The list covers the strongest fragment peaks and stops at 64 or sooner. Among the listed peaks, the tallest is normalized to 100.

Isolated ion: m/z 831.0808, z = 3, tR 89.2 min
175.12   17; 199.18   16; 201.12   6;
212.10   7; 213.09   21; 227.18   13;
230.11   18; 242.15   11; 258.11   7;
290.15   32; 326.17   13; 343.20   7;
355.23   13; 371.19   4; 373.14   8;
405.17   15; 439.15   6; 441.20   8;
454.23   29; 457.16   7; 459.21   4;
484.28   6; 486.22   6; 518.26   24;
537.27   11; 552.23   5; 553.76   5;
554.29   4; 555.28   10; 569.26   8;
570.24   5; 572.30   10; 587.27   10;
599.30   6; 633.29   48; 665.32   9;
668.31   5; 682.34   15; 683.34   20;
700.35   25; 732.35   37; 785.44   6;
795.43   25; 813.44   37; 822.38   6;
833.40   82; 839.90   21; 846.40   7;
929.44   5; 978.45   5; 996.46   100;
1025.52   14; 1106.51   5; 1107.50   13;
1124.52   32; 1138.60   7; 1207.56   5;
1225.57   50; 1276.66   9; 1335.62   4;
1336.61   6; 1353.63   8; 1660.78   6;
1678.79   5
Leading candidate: ILQEDTLPDLQTQYTVDIDDR
Chance of being right: 99%
Modifications: none
Calculated mass: 2490.2126 Da
Explained intensity: 89%
Identified fragments: 175.12 is y1, 199.18 is a2, 201.12 is internal TV, 212.10 is internal QT-H2O, 213.09 is internal PD, 227.18 is b2, 230.11 is internal QT, 242.15 is internal LQ, 258.11 is internal QE, 290.15 is y2, 326.17 is internal LPD, 343.20 is internal LQT, 355.23 is b3, 371.19 is internal LQE, 373.14 is internal QED, 405.17 is y3, 454.23 is internal PDLQ, 459.21 is internal EDTL, 484.28 is b4, 486.22 is internal LQED, 518.26 is y4, 553.76 is y9-H2O++, 555.28 is internal PDLQT, 599.30 is b5, 633.29 is y5, 668.31 is y11-H2O++, 682.34 is b6-H2O, 683.34 is internal PDLQTQ, 700.35 is b6, 732.35 is y6, 785.44 is a7, 795.43 is b7-H2O, 813.44 is b7, 833.40 is y7, 839.90 is y14++, 978.45 is y8-H2O, 996.46 is y8, 1025.52 is b9, 1106.51 is y9-H2O, 1107.50 is y9-NH3, 1124.52 is y9, 1138.60 is b10, 1207.56 is y10-H2O, 1225.57 is y10, 1335.62 is y11-H2O, 1336.61 is y11-NH3, 1353.63 is y11, 1660.78 is y14-H2O, 1678.79 is y14

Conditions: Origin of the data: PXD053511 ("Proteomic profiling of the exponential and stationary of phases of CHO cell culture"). The sample under study is from Cricetulus griseus. Experimental condition: strain: CHO-K1GS (non-antibody producing); material: cell pellet; medium: CD FortiCHO with 4 mM L-glutamine; treatment: cycloheximide before harvest; dose: 100 µg/ml for 5 min; time: 96 h (exponential phase). Digestion enzyme: trypsin. How were the spectra acquired? On Orbitrap Eclipse, using HCD.